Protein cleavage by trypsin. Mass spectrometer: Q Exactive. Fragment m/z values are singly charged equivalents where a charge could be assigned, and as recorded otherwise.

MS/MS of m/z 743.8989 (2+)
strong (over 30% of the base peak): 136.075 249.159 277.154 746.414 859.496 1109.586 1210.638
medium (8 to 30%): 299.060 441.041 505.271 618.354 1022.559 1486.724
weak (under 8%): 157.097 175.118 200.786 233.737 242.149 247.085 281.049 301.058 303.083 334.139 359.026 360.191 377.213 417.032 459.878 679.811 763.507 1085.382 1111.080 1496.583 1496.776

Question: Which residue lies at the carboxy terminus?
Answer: That is arginine (R).

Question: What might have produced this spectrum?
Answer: YLTSYIQLQTTR
Match probability: 0.99

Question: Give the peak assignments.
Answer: 136.075 -> Y immonium | 175.118 -> y1 | 242.149 -> int(IQ) | 249.159 -> a2 | 277.154 -> b2 | 360.191 -> b3-18 | 377.213 -> y3 | 505.271 -> y4 | 618.354 -> y5 | 746.414 -> y6 | 859.496 -> y7 | 1022.559 -> y8 | 1109.586 -> y9 | 1210.638 -> y10

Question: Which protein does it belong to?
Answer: Small ribosomal subunit protein uS4m (RPS4, Q31708), residues 62 to 73; number of other genes with the same peptide: 1.

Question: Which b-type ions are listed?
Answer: b2.